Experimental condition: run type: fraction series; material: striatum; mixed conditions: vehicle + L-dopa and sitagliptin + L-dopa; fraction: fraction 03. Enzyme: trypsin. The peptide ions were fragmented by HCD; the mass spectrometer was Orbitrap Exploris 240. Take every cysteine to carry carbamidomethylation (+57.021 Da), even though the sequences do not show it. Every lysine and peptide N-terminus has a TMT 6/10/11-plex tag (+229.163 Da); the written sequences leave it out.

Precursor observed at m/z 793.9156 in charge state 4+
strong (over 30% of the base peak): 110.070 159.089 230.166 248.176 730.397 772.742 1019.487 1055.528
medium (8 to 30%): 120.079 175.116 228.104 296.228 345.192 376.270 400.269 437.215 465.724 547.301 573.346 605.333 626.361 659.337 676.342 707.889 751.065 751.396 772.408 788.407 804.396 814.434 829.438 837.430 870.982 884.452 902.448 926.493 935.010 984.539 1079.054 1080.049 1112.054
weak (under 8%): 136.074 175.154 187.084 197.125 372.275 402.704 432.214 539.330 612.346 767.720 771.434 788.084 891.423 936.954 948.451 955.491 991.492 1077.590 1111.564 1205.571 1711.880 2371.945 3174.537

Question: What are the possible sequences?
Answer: AVM[Oxidation]EQSGAWVQLSQKPEGINLQER, probability 99%

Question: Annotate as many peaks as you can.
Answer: imm(W) 159.089 | y1 175.116 | tag ion 230.166 | a2 372.275 | b2 400.269 | y3 432.214 | b3 547.301 | internal SQK 573.346 | b4-CH4SO 612.346 | y5 659.337 | b4 676.342 | b5 804.396 | y12 2+ 814.434 | y7 829.438 | y13 2+ 870.982 | b7-CH4SO 884.452 | b6 891.423 | y14-NH3 2+ 926.493 | y14 2+ 935.010 | b7 948.451 | b8-CH4SO 955.491 | y15 2+ 984.539 | a8 991.492 | b8 1019.487 | y9 1055.528 | y16 2+ 1077.590 | b9 1205.571